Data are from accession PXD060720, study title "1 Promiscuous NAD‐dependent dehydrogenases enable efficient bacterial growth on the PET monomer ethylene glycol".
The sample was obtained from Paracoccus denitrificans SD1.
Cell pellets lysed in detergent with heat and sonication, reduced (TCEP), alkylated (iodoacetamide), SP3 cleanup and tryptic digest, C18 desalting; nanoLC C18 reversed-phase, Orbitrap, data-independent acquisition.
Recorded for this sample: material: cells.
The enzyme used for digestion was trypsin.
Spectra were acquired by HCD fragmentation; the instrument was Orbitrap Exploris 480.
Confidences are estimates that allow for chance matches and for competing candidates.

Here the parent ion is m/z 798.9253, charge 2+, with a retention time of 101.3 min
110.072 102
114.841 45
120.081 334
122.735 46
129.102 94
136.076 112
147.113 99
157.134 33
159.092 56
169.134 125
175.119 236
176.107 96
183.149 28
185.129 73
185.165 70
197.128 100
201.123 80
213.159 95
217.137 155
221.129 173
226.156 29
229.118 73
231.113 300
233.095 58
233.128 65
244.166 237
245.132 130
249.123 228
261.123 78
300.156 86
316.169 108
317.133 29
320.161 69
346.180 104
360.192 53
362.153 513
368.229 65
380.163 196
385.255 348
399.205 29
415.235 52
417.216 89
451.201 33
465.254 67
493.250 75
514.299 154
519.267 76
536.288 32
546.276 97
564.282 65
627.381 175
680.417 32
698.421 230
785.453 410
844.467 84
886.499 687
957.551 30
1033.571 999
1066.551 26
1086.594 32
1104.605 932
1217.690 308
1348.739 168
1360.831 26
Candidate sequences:
- FTMLAFTSAIEPLR (0.99)
Modifications: none
Molecular formula: C74H117N17O20S
Monoisotopic mass: 1595.8382 Da
Matched intensity: 78%
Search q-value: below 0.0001
Protein match: Transcriptional regulator, AraC family with amidase-like domain (Pden_1687, A1B2P0)
Residues: 40-53
Residues the ladder does not order: F1-T2, P12-L13
Assigned peaks: [(1033.571, "y9+"), (1104.605, "y10+"), (886.499, "y8+"), (362.153, "b3-H2O+"), (785.453, "y7+"), (385.255, "y3+"), (120.081, "imm. F"), (1217.690, "y11+"), (231.113, "b2-H2O+"), (175.119, "y1+"), (698.421, "y6+"), (249.123, "b2+"), (380.163, "b3+"), (627.381, "y5+"), (221.129, "a2+"), (1348.739, "y12+"), (217.137, "ML-CO internal"), (514.299, "y4+"), (245.132, "ML internal"), (316.169, "MLA internal"), (346.180, "TML internal"), (546.276, "b5-H2O+"), (417.216, "TMLA internal"), (493.250, "b4+"), (185.129, "LA internal"), (320.161, "AFT internal"), (465.254, "a4+"), (564.282, "b5+"), (368.229, "y3-NH3+"), (233.095, "TM internal"), (157.134, "LA-CO internal"), (1086.594, "y10-H2O+"), (536.288, "a5+"), (680.417, "y6-H2O+")]